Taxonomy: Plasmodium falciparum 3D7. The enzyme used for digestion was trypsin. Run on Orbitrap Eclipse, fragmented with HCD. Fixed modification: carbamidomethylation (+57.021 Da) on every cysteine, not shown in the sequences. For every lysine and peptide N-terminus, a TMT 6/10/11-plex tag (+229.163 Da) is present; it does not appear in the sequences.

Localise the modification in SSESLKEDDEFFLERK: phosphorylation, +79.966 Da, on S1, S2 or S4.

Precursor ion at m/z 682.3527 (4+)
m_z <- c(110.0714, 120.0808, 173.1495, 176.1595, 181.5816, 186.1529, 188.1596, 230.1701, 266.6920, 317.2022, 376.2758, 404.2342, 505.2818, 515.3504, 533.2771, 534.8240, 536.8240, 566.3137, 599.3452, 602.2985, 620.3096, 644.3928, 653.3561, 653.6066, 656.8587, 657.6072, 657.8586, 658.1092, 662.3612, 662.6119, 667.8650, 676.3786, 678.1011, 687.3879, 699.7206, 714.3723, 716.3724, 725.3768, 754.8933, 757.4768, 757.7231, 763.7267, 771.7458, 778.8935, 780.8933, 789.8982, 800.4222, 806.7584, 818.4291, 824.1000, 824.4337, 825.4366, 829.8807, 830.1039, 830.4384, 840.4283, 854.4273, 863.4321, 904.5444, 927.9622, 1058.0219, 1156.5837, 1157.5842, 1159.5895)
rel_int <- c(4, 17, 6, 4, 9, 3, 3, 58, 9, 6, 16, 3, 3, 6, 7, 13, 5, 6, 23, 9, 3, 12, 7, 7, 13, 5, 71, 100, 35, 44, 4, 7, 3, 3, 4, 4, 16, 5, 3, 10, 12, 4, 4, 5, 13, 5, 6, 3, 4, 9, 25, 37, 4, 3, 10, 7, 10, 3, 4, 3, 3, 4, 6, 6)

The site turns out to be S4: SSES(+79.97)LKEDDEFFLERK. Evidence: b2 at 404.2342 and b3 at 533.2771. Fits S4. Does not fit S2. Compatible with b1 at 317.2022, b2 at 404.2342 and b3 at 533.2771: S4. Not compatible: S1.

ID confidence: 0.99
Matched peaks: 658.1092 precursor-H3PO4^4+ M+1, 657.8586 precursor-H3PO4^4+, 230.1701 cleaved tag, 599.3452 y7^2+, 120.0808 Imm-F, 376.2758 y1, 716.3724 b9-H3PO4^2+, 780.8933 b10-H3PO4^2+, 656.8587 y8^2+, 534.8240 y6^2+, 644.3928 y3-NH3, 757.4768 y4-NH3, 854.4273 b11-H3PO4^2+, 266.6920 y2^2+, 602.2985 b4-H3PO4, 533.2771 b3, 676.3786 y12^3+, 317.2022 b1, 515.3504 y2-NH3, 778.8935 y10^2+, 536.8240 b6-H3PO4^2+, 904.5444 y5-NH3, 714.3723 y9^2+, 829.8807 b10^2+, 678.1011 precursor-NH3^4+, 927.9622 b12-H3PO4^2+, 505.2818 a3, 404.2342 b2